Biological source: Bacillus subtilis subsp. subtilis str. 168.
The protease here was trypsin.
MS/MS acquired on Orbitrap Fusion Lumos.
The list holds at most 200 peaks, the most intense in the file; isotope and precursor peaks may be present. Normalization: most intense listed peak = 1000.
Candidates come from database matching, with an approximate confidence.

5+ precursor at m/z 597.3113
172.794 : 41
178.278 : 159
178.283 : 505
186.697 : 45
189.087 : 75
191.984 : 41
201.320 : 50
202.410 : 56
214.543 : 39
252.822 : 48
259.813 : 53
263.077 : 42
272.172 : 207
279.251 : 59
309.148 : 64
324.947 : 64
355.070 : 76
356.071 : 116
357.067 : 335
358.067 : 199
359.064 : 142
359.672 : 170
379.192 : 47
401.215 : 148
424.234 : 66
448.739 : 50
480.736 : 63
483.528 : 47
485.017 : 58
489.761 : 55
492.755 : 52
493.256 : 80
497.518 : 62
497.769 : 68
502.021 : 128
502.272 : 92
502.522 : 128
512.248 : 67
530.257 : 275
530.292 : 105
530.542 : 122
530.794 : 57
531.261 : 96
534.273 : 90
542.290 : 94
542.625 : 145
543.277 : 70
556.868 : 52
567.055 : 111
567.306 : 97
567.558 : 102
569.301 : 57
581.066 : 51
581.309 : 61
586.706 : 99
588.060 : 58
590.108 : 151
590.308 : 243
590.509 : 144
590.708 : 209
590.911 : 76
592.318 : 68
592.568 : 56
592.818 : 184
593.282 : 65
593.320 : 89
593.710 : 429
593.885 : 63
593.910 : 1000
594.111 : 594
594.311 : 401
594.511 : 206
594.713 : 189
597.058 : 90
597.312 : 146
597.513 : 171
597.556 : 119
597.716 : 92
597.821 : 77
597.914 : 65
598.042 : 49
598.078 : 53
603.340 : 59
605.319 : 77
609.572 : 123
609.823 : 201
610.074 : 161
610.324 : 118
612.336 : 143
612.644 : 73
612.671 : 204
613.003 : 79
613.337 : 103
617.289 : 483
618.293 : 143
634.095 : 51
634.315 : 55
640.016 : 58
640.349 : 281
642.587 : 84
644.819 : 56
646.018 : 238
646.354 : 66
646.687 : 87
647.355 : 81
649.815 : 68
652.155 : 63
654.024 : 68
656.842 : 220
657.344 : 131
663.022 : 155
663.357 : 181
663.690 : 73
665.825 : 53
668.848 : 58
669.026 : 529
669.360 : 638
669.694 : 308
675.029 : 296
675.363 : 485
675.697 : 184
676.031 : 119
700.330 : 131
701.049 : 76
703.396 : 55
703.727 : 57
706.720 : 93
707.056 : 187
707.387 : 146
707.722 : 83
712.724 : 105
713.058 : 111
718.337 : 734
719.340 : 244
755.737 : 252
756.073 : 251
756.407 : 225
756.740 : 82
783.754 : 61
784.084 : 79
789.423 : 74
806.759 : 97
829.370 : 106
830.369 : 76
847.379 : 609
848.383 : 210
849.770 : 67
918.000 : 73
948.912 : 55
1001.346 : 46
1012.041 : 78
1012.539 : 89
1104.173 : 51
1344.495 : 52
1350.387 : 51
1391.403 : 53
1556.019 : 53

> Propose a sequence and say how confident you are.
RAAFSHSVQTVQKPSPITSIETSEEPR (prob. 99%)

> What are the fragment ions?
189.087	int TS
272.172	y2
309.148	y5 2+
359.672	y6 2+
379.192	b7 2+
401.215	y3
480.736	y8 2+
492.755	b9 2+
512.248	y4-H2O
530.257	y4
534.273	b10-H2O 2+
542.290	b15 3+
542.625	b15 3+ 13C
543.277	b10 2+
592.818	b11 2+
593.320	b11 2+ 13C
593.710	precursor-H2O 5+
593.910	precursor-NH3 5+
594.111	precursor-NH3 5+ 13C
594.311	precursor-NH3 5+ 13C2
594.511	precursor-NH3 5+ 13C3
597.312	precursor 5+
597.513	precursor 5+ 13C
597.716	precursor 5+ 13C2
597.914	precursor 5+ 13C3
612.336	b17 3+
612.671	b17 3+ 13C
613.003	b17 3+ 13C2
613.337	b17 3+ 13C3
617.289	y5
618.293	y5 13C
646.018	b18 3+
646.354	b18 3+ 13C
646.687	b18 3+ 13C2
656.842	b12 2+
657.344	b12 2+ 13C
675.029	b19 3+
675.363	b19 3+ 13C
675.697	b19 3+ 13C2
676.031	b19 3+ 13C3
700.330	y6-H2O
712.724	b20 3+
713.058	b20 3+ 13C
718.337	y6
719.340	y6 13C
755.737	b21 3+
756.073	b21 3+ 13C
756.407	b21 3+ 13C2
756.740	b21 3+ 13C3
789.423	b22 3+
829.370	y7-H2O
830.369	y7-H2O 13C
847.379	y7
848.383	y7 13C
918.000	b17 2+
1012.041	b19 2+
1012.539	b19 2+ 13C